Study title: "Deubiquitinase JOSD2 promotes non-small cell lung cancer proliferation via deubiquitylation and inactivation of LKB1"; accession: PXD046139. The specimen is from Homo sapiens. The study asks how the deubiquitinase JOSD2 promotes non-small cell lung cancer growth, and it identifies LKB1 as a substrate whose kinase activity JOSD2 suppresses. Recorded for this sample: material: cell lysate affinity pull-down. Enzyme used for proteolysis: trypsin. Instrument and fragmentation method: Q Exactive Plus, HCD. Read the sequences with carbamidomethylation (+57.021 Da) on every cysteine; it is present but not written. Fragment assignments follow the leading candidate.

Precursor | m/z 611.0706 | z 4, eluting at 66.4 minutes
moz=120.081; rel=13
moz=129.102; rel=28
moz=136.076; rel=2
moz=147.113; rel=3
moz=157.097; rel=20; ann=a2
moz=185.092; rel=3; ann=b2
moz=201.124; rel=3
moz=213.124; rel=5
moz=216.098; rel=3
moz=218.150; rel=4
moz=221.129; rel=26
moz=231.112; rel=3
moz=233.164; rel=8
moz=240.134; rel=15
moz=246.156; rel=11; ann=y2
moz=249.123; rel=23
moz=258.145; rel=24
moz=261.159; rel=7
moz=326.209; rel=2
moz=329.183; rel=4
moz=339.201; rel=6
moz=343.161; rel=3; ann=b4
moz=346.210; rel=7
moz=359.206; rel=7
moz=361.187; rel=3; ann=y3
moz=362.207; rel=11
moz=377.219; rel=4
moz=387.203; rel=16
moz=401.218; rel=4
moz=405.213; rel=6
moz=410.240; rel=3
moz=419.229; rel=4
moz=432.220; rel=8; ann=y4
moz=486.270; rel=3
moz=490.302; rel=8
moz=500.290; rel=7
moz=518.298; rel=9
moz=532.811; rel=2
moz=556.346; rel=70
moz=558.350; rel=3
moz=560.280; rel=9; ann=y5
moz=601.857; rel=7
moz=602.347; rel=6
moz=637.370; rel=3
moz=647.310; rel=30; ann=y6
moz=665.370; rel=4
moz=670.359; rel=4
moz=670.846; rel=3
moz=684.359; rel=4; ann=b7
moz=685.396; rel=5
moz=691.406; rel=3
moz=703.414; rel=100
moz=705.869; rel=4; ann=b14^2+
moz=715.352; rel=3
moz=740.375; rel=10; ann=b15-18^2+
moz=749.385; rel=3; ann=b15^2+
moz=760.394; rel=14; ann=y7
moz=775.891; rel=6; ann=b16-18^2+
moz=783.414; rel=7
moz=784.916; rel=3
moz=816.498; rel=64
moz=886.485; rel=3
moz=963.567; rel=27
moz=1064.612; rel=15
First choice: SPASIEVVKPMEAASAILSQADAR, probability 0.99
PTMs: none; Elemental formula: C104H177N29O36S; Precursor error: -4.0 ppm; Backbone bonds with an ion: 11 of 23; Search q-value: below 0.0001; From protein: Guanine nucleotide-binding protein-like 3 (GNL3, Q9BVP2); Position in protein: 324-347; Neutral mass: 2440.253 Da; Order taken from the database: S1-P2, A3-S4, I5-V7, V8-A14, A16-I17, A23-R24